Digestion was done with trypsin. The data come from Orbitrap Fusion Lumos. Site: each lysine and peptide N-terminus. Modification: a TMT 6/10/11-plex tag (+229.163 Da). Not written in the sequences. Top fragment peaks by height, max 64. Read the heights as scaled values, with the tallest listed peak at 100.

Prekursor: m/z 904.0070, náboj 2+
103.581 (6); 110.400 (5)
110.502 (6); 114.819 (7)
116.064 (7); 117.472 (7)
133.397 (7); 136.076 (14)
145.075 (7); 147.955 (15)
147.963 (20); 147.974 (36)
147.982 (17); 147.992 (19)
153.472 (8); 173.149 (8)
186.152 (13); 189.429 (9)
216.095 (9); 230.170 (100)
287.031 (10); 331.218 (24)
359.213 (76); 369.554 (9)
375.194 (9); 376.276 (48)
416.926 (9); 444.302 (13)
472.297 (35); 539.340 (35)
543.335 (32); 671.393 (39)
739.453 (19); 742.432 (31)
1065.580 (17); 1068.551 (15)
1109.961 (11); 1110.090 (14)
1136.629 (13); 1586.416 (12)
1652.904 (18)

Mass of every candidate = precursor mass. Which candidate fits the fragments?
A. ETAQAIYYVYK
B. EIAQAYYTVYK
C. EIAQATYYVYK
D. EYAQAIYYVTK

The answer is B, EIAQAYYTVYK.

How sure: near certain, 99%
Fragment annotation:
136.076	immonium Y
230.170	cleaved tag
331.218	a1
359.213	b1
376.276	y1
444.302	a2
472.297	b2
539.340	y2
543.335	b3
671.393	b4
739.453	y4
742.432	b5
1065.580	y6
1068.551	b7
1136.629	y7